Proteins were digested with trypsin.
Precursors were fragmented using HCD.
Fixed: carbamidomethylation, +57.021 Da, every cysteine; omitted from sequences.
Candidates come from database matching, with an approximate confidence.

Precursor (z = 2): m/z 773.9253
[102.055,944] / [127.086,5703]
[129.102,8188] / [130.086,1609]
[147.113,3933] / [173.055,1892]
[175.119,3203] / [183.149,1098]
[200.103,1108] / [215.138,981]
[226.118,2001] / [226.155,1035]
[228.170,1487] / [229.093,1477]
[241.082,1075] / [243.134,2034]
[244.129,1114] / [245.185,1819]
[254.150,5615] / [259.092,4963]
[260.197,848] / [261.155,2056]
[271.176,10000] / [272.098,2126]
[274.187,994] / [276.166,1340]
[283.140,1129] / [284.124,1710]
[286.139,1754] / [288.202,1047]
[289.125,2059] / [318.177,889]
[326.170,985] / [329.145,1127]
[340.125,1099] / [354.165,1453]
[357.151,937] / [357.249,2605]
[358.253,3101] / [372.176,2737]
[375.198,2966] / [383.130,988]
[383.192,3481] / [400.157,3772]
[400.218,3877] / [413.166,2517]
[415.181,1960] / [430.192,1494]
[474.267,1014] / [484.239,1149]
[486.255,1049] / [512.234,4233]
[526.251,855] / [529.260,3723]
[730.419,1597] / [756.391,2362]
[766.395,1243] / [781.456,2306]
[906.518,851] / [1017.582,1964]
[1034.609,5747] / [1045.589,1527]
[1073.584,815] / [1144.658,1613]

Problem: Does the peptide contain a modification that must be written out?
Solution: Yes, modified as follows: carbamylation on the N-terminus.

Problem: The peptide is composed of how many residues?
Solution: A total of 15 residues.

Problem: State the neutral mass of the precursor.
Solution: Applying (m/z − 1.00728) × 2 yields 1545.836 Da.

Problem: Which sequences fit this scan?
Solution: (carb)-GGNQLPRPPIVGGNK
Chance of being right: 99%

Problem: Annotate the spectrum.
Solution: y(1) = 147.113; y(2) = 261.155; y(3) = 318.177; y(4) = 375.198; y(5) = 474.267; y(8) = 781.456; y(10) = 1034.609; b(3) = 272.098; b(4) = 400.157; b(7) = 766.395; b(10) = 1073.584; y(1)-H2O = 129.102; y(1)-NH3 = 130.086; y(2)-NH3 = 244.129; y(10)-NH3 = 1017.582; b(4)-NH3 = 383.130; a(10) = 1045.589; int. GGN = 229.093